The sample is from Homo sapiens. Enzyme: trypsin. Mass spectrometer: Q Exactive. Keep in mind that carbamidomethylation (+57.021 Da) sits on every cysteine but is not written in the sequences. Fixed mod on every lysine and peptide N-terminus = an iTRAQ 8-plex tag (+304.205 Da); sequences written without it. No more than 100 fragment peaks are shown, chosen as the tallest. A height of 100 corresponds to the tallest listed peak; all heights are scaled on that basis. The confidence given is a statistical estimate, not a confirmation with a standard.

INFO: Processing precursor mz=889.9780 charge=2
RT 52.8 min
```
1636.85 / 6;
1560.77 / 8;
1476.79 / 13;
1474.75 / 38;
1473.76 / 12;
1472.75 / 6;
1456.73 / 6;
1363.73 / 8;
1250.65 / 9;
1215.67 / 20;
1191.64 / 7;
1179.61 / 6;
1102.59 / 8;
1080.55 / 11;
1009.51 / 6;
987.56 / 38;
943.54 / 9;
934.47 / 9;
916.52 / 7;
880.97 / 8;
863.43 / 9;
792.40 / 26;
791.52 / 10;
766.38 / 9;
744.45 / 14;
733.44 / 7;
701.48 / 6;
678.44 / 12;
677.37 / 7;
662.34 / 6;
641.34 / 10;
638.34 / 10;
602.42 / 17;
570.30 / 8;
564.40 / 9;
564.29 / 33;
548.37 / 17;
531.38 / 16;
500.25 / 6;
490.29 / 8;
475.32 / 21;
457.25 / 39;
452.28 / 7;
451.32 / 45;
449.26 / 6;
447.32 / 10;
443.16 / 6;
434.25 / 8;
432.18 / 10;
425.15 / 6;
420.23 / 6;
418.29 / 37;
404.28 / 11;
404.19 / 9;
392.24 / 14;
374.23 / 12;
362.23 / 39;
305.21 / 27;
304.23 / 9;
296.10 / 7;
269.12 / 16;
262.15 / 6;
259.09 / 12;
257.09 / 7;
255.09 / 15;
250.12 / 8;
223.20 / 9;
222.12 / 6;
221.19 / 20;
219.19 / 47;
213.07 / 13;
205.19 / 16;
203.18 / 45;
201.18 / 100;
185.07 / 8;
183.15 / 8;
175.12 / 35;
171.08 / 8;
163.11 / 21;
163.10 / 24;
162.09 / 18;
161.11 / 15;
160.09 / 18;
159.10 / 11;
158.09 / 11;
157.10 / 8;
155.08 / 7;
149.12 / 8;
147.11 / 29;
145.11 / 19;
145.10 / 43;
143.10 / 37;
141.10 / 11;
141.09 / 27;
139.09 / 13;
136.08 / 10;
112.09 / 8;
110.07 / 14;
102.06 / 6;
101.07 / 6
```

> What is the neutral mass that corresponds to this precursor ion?
Taking the proton mass 1.00728 off the m/z and then multiplying by 2 gives 1777.941 Da.

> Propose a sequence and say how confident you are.
GSDLDAATQQLLSR
Confidence: 99%
Runners-up: none found

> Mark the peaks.
* 101.07 = imm(Q)
* 112.09 = imm(R-NH3)
* 158.09 = y(1)-NH3
* 175.12 = y(1)
* 262.15 = y(2)
* 362.23 = b(1)
* 449.26 = b(2)
* 564.29 = b(3)
* 677.37 = b(4)
* 744.45 = y(6)
* 792.40 = b(5)
* 863.43 = b(6)
* 880.97 = precursor-H2O^2
* 916.52 = y(8)
* 934.47 = b(7)
* 987.56 = y(9)
* 1102.59 = y(10)
* 1215.67 = y(11)

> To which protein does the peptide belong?
ATP synthase F(1) complex subunit alpha, mitochondrial (ATP5F1A, P25705), residues 450 to 463.